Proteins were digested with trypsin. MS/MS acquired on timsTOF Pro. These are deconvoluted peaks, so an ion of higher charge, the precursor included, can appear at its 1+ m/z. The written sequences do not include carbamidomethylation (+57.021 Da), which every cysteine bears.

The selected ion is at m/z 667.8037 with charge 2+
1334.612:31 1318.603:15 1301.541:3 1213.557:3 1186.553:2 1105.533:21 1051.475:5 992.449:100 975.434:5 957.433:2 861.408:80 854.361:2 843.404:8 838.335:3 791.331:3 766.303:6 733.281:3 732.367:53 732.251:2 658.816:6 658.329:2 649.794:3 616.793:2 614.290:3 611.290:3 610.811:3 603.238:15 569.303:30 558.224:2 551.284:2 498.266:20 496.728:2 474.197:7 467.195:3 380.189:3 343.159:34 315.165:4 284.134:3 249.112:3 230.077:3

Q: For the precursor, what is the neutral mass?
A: 1333.593 Da, from (m/z − 1.00728) × 2.

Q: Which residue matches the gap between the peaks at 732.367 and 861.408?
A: The match is glutamate (E): gap 129.041, residue mass 129.043.

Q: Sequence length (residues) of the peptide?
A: Residues: 10.

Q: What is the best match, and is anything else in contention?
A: NDLMEYAK[hydroxyisobutyryl]QH
Assignment confidence: 90%
Also possible: none found

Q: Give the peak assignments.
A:
230.08 b2
284.13 y2
315.17 a3
343.16 b3
474.20 b4
496.73 y7 2+
498.27 y3
569.30 y4
603.24 b5
732.37 y5
766.30 b6
843.40 y6-H2O
861.41 y6
992.45 y7
1051.48 b8
1105.53 y8